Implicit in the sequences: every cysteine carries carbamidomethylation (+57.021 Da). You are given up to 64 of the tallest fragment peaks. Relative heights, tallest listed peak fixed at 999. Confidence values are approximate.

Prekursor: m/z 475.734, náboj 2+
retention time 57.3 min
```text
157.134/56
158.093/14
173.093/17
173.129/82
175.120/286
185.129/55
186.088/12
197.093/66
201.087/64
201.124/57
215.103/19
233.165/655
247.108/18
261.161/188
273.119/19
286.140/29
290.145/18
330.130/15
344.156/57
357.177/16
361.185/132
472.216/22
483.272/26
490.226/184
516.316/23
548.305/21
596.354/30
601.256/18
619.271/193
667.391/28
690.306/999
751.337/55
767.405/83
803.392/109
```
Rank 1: FLAEEADR (confident, 99%)
Modifications: none
Calculated mass: 949.4505 Da
Share of listed intensity explained: 85%
Backbone bonds with an ion: 7 of 7
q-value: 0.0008
Neutral mass: 949.453 Da
Ions assigned: 690.306 [y6] | 233.165 [a2] | 175.120 [y1] | 619.271 [y5] | 261.161 [b2] | 490.226 [y4] | 361.185 [y3] | 803.392 [y7] | 201.087 [int(AE)] | 344.156 [y3-17] | 157.134 [int(LA-28)] | 185.129 [int(LA)] | 472.216 [y4-18] | 273.119 [y2-17] | 290.145 [y2] | 601.256 [y5-18] | 173.093 [int(AE-28)] | 330.130 [int(AEE)] | 158.093 [y1-17]

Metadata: Hand-picked colonies rinsed in filtered seawater, collected on 0.2 µm filters and flash frozen; SDS protein extraction, tube-gel trypsin digestion; 4 h C18 nanoLC gradient on a Q Exactive HF, MS1 m/z 380-1280, data-dependent acquisition. The sample: organism: Trichodesmium; material: colonies of mixed morphology; setting: open ocean surface, subtropical Atlantic; extract: SDS protein extract, tryptic digest. Enzyme: trypsin. Spectra from Q Exactive HF.